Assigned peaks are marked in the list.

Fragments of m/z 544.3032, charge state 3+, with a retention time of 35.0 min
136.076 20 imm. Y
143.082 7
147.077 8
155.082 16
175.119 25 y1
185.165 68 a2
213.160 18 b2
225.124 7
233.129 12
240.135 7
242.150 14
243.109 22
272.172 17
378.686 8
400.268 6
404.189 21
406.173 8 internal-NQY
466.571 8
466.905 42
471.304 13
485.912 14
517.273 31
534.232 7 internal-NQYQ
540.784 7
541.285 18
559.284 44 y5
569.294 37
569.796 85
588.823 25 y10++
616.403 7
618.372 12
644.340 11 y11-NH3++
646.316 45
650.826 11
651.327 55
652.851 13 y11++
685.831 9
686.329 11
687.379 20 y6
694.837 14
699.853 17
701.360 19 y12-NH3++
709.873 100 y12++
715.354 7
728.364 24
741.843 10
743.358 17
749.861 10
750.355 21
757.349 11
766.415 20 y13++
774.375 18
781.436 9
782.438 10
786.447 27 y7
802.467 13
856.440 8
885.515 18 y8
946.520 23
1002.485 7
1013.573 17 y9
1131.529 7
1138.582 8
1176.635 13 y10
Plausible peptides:
- VINQYQVVKPTADR: 99%
PTMs: none; Chemical formula: C72H119N21O22; Monoisotopic mass: 1629.8839 Da; Intensity explained: 38%; Bond coverage: 10 of 13; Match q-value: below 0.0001; Residues the ladder does not order: P10-D13
Probable co-eluting peptide: LQEKEDLQELNDR, charge 3, m/z 543.94; its peaks: 242.150: b2 | 404.189: y3 | 517.273: y4 | 646.316: y5 | 743.358: b6 | 774.375: y6 | 856.440: b7 | 1002.485: y8 | 1131.529: y9

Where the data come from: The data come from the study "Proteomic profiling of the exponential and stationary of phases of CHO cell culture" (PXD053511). Organism: Cricetulus griseus. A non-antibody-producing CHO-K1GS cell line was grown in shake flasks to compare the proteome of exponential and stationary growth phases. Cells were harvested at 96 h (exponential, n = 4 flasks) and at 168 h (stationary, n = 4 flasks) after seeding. Sample details: strain: CHO-K1GS (non-antibody producing); material: cell pellet; medium: CD FortiCHO with 4 mM L-glutamine; treatment: cycloheximide before harvest; dose: 100 µg/ml for 5 min; time: 96 h (exponential phase). The digesting enzyme was trypsin. Instrument = Orbitrap Eclipse; fragmentation = HCD.